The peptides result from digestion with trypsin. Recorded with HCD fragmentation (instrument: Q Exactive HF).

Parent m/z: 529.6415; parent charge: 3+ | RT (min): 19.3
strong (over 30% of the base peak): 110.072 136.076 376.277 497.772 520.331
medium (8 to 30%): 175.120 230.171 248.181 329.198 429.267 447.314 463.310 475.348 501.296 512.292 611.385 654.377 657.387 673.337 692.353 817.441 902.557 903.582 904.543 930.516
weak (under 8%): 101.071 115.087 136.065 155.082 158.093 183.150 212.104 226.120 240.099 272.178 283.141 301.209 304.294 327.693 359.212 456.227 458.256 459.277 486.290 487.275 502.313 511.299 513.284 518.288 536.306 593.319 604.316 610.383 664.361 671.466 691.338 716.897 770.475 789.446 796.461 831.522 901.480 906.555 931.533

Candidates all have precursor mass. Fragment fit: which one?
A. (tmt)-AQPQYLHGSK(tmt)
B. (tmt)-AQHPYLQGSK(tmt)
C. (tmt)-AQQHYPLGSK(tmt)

A
Per candidate, the matched b and y ions number 10 for A, 6 for B and 5 for C.

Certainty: 0.99
Peak assignments: 101.071 is immonium Q, 110.072 is immonium H, 136.076 is immonium Y, 226.120 is int QP, 230.171 is intact tag, 301.209 is b1, 329.198 is y4 2+, 376.277 is y1, 429.267 is b2, 463.310 is y2, 520.331 is y3, 654.377 is b4, 657.387 is y4, 770.475 is y5, 789.446 is a5, 817.441 is b5